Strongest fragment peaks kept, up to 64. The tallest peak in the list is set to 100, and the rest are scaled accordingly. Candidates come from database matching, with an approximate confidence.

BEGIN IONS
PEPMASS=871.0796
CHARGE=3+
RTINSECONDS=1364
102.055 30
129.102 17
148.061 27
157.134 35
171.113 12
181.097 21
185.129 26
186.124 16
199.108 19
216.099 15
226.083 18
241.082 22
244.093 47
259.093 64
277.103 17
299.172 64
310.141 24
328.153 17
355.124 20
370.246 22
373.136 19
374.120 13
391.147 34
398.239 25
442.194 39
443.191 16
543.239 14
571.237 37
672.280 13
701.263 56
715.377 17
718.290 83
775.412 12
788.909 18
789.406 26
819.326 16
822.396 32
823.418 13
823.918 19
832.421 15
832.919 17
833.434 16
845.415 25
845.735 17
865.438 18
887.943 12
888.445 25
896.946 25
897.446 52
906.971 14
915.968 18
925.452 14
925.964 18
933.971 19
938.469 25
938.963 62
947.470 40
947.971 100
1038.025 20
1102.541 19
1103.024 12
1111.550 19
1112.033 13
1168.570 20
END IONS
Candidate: ALNVGKKEIM[Oxidation]AEEFSETPTENEE
Confidence: confident, 99%
Chemical formula: C110H175N27O44S | Theoretical neutral mass: 2610.2007 Da | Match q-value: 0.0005 | Source protein: CBS domain-containing protein (MMP1016, Q6LYH5) | Residues the ladder does not order: A1-L2, G5-E13, P18-E20
Assignments: 102.06: imm. E; 148.06: y1; 157.13: a2; 171.11: int(TP-CO); 181.10: int(TP-H2O); 185.13: b2; 186.12: int(GK); 199.11: int(TP); 216.10: int(EN-CO); 226.08: int(EN-H2O); 244.09: int(EN); 259.09: y2-H2O; 277.10: y2; 299.17: b3; 310.14: int(ETP-H2O); 328.15: int(ETP); 370.25: a4; 373.14: y3-H2O; 374.12: y3-NH3; 391.15: y3; 398.24: b4; 442.19: int(PTEN); 571.24: int(PTENE); 701.26: y6-NH3; 715.38: b13++; 718.29: y6; 788.91: b14++; 789.41: b14++ isotope; 823.42: b15-H2O++; 823.92: b15-NH3++; 832.42: b15++; 832.92: b15++ isotope; 887.94: b16-H2O++; 888.45: b16-H2O++ isotope; 896.95: b16++; 897.45: b16++ isotope; 938.47: b17-H2O++; 938.96: b17-NH3++; 947.47: b17++

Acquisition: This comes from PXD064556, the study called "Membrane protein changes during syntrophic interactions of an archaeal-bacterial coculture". The study covers Nitratidesulfovibrio vulgaris str. Hildenborough and Methanococcus maripaludis S2. Sample conditions: treatment: monoculture; material: whole cells; medium: CCMA medium, anaerobic, 37 °C; time: stationary phase. Protease: trypsin. Which instrument and fragmentation? Orbitrap Exploris 480 and HCD.